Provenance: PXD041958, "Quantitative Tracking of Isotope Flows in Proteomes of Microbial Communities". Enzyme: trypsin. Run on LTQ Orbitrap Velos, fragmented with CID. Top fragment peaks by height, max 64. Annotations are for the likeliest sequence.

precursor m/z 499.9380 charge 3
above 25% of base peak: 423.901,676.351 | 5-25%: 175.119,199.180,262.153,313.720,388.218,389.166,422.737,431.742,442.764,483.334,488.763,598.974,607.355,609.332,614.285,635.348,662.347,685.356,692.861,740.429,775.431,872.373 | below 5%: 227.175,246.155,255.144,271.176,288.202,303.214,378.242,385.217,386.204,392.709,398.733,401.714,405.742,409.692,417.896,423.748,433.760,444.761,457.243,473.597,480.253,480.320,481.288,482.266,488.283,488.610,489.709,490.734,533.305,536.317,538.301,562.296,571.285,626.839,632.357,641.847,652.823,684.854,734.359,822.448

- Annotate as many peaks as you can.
  y5++	313.720
y6++	378.242
y7++	442.764
y11++	635.348
y11+++	423.901
y12++	692.861
b6	614.285
b8	872.373
b10++	571.285
b12++	676.351
y7-H2O++	433.760
y11-NH3++	626.839

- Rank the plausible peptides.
  LDGRGDEELRPIK (prob. 0.99)